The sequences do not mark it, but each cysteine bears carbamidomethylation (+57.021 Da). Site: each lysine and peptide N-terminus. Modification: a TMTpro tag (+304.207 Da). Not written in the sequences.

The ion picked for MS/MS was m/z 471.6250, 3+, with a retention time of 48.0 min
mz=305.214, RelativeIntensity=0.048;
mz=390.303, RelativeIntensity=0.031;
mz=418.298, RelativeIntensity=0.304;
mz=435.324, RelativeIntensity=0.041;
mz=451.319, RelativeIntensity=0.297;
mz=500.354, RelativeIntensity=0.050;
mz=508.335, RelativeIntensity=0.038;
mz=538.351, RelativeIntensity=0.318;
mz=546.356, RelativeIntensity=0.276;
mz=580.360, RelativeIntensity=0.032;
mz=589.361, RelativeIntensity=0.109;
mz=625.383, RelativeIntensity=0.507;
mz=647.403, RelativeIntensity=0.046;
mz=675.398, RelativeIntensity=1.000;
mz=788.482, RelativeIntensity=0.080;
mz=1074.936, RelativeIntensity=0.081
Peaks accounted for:
mz,ion
451.319,y1
538.351,y2
625.383,y3
418.298,b1
546.356,b2
675.398,b3
788.482,b4
390.303,a1
647.403,a3
305.214,intact tag
Peptide: LQELSSK
Estimated confidence: near certain
Modified residues: only the fixed ones; Calculated monoisotopic mass: 1411.8532 Da; Precursor mass error: -0.0 ppm; Bonds covered: 6 of 6; Source protein: Fatty acid synthase (FASN, P49327); Measured neutral mass: 1411.853 Da; Order not shown by the fragments: none

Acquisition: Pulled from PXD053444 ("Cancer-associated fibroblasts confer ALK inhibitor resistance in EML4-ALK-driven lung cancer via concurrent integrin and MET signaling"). Species of origin: Homo sapiens. Sample conditions: run type: fraction series; extract: whole proteome (no phospho-enrichment); tmt channels: vehicle (DMSO) or ALK inhibitor (AL1), monoculture or coculture with fibroblasts, 4 replicates each; fraction: 18. Proteolytic enzyme: trypsin. The mass spectrometer was Q Exactive.